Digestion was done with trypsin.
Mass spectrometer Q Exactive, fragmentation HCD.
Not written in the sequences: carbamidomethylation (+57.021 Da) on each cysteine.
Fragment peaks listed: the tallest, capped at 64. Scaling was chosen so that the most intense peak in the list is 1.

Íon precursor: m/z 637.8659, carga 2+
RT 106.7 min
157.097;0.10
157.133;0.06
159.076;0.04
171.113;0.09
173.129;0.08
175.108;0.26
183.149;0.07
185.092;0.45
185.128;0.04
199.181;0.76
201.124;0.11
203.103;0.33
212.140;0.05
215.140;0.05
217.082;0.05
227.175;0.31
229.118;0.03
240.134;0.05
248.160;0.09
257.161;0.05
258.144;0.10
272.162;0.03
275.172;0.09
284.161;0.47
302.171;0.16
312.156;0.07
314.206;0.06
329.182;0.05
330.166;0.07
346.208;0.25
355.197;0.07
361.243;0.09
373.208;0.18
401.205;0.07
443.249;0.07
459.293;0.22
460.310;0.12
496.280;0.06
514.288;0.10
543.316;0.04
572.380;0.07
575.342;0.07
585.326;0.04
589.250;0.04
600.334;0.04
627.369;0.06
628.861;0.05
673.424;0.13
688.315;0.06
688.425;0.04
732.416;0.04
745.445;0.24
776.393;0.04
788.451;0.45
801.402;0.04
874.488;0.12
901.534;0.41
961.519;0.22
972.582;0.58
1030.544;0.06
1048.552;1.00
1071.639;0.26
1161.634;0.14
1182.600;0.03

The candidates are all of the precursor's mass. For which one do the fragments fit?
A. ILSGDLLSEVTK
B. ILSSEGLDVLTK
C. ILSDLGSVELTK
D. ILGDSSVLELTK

Chosen: B (ILSSEGLDVLTK). b and y ions with a match: 6 for A, 12 for B, 7 for C and 5 for D.

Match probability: 0.99
Annotated peaks:
  199.181 a2
  227.175 b2
  248.160 y2
  314.206 b3
  361.243 y3
  460.310 y4
  575.342 y5
  628.861 prec-H2O²⁺
  688.425 y6
  745.445 y7
  874.488 y8
  961.519 y9
  1030.544 y10-H2O
  1048.552 y10
  1161.634 y11
Probably mixed in: TTVAIDTILAQK, 2+, precursor 637.37. Ions: b2 203.103, y2 275.172, b3 302.171, y3 346.208, b4 373.208, y4 459.293, y5 572.380, y6 673.424, y7 788.451, y8 901.534, y10 1071.639